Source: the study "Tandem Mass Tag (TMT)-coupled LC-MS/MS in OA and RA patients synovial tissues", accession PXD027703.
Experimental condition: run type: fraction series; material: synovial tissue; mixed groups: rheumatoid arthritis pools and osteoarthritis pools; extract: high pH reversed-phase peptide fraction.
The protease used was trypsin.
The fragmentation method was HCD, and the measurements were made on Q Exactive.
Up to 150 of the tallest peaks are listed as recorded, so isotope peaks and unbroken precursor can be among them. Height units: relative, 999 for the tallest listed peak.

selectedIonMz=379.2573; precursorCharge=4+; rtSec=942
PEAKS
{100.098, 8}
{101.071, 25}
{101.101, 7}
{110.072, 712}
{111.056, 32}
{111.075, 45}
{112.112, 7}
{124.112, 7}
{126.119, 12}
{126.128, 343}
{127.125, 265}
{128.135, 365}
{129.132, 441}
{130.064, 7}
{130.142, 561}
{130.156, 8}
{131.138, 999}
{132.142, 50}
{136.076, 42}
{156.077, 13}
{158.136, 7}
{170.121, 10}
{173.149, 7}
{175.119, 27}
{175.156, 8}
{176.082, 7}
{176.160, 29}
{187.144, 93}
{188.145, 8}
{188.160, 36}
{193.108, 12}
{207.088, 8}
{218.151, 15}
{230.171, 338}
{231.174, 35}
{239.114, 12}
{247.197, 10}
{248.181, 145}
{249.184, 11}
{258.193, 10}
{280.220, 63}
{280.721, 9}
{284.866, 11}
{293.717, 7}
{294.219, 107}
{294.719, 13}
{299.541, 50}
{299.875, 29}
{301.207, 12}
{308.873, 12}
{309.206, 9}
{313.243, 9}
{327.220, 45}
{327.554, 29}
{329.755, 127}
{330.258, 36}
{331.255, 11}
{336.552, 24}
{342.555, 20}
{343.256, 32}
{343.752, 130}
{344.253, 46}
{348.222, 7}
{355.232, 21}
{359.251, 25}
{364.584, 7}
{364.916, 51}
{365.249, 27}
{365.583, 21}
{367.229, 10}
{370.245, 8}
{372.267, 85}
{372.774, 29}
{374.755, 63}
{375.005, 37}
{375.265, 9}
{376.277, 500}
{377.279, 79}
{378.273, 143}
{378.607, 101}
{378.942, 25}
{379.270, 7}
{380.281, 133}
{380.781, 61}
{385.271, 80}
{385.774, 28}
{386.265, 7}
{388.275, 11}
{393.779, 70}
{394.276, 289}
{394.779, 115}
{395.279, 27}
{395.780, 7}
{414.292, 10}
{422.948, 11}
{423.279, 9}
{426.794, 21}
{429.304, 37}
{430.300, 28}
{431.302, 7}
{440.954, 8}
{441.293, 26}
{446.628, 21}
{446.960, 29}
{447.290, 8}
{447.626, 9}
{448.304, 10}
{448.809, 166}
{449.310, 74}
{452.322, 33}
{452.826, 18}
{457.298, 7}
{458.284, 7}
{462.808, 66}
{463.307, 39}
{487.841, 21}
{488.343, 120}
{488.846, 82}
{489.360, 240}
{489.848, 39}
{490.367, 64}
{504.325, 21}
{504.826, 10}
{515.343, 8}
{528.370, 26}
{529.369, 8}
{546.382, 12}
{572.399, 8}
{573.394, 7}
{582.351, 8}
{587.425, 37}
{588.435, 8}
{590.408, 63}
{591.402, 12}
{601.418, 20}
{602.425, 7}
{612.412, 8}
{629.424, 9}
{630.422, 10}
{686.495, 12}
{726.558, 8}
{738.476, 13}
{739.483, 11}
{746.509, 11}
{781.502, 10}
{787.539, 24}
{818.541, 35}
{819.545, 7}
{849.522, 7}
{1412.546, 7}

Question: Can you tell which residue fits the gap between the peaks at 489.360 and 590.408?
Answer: Delta = 101.048; match: threonine (T) (residue mass 101.048).

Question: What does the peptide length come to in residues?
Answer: It has 7 residues.

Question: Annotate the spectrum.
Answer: 376.277 [y1], 489.360 [y2], 590.408 [y3], 587.425 [b1], 294.219 [b1^2], 686.495 [b2], 343.752 [b2^2], 787.539 [b3], 394.276 [b3^2], 462.808 [b4^2], 308.873 [b4^3], 342.555 [b5^3], 359.251 [y1-NH3], 572.399 [y3-H2O], 355.232 [y4-H2O^2], 385.271 [b3-H2O^2], 504.325 [b5-H2O^2], 374.755 [parent-H2O^4], 239.114 [TH internal], 110.072 [H immonium], 230.171 [cleaved tag], 126.119 [reporter], 126.128 [reporter], 127.125 [reporter], 128.135 [reporter], 129.132 [reporter], 130.142 [reporter], 131.138 [reporter], 111.075 [H immonium M+1], 132.142 [reporter M+1], 231.174 [cleaved tag M+1], 294.719 [b1^2 M+1], 309.206 [b4^3 M+1], 344.253 [b2^2 M+1], 375.005 [parent-H2O^4 M+1], 377.279 [y1 M+1], 385.774 [b3-H2O^2 M+1], 394.779 [b3^2 M+1], 395.279 [b3^2 M+2], 395.780 [b3^2 M+3], 463.307 [b4^2 M+1], 490.367 [y2 M+1], 504.826 [b5-H2O^2 M+1]

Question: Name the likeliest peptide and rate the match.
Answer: (tmt)-K(tmt)VTHTLK(tmt)
Match probability: 0.99

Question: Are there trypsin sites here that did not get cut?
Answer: 1: after K1.

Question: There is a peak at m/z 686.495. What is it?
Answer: At m/z 686.495 the ion is b2, which denotes the first 2 residues (KV), charge 1+.

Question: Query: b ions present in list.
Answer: b1, b2, b3, b4 and b5.

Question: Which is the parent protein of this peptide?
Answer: Stromelysin-1 (MMP3, P08254), residues 464 to 470.